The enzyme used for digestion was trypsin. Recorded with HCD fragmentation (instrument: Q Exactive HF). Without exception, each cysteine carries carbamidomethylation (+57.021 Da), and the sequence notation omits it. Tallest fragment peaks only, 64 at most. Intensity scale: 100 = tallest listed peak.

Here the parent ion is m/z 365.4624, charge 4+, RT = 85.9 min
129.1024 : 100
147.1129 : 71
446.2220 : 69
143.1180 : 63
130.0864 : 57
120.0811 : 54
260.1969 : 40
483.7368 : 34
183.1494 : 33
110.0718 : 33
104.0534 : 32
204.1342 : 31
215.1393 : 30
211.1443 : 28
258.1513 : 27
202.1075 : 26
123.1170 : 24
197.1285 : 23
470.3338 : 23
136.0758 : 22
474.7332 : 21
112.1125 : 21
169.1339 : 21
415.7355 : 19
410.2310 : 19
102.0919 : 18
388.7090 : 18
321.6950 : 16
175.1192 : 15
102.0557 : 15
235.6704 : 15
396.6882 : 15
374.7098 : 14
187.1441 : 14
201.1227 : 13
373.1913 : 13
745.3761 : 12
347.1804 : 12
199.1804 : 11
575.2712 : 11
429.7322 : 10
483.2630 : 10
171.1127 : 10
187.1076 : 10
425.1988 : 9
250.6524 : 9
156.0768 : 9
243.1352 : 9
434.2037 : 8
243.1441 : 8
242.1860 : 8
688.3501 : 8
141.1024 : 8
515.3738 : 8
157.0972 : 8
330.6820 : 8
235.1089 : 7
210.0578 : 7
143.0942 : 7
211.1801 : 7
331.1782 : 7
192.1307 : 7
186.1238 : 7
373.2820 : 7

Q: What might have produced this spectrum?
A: {"GIGVHHSGLMPILK": "99%"}

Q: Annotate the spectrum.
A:
129.1024 y1-H2O
147.1129 y1
143.1180 a2
130.0864 y1-NH3
260.1969 y2
110.0718 immonium H
104.0534 immonium M
470.3338 y4
235.6704 y4²⁺
187.1441 y3²⁺
373.1913 b8²⁺
745.3761 b8
429.7322 b9²⁺
171.1127 b2
242.1860 y2-H2O
688.3501 b7
373.2820 y3